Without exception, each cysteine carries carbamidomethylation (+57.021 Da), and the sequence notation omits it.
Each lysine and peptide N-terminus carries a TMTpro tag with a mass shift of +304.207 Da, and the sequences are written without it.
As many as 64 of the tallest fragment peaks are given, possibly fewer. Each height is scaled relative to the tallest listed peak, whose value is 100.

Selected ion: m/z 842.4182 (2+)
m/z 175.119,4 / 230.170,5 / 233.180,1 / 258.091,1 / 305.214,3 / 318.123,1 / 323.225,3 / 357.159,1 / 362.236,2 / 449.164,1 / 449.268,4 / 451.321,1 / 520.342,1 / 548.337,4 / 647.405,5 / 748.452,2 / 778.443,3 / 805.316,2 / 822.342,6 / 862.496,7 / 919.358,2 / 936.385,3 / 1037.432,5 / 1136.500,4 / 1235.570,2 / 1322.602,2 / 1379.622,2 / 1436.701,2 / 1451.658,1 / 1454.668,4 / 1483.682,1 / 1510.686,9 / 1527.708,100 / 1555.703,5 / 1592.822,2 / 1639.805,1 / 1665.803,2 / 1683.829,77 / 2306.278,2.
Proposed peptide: GSVVTNPCVMCR - 0.99
Modified residues: only the fixed ones
Calculated monoisotopic mass: 1682.8227 Da
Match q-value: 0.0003
From protein: DnaJ homolog subfamily A member 3, mitochondrial (DNAJA3, A0A9F3QUR9)
Position in protein: 70-81
Peak annotations: 1683.829 precursor, 862.496 b6, 822.342 y6, 647.405 b4, 1037.432 y8, 175.119 y1, 1136.500 y9, 548.337 b3, 449.268 b2, 305.214 tag ion, 936.385 y7, 1322.602 y11, 748.452 b5, 805.316 y6-NH3, 362.236 b1, 1235.570 y10, 919.358 y7-NH3, 318.123 y2-NH3, 520.342 a3, 357.159 internal-PCV, 449.164 y3-NH3

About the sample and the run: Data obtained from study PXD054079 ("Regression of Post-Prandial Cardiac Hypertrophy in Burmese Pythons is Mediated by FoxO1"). Source organism: Python bivittatus. Experimental condition: material: heart ventricle tissue; mixed: pooled feeding timepoints (TMT multiplex). Proteolysis: trypsin. The data come from Q Exactive HF-X. Peaks come from MaxQuant's processed lists, in which most multiply charged fragments are given as 1+.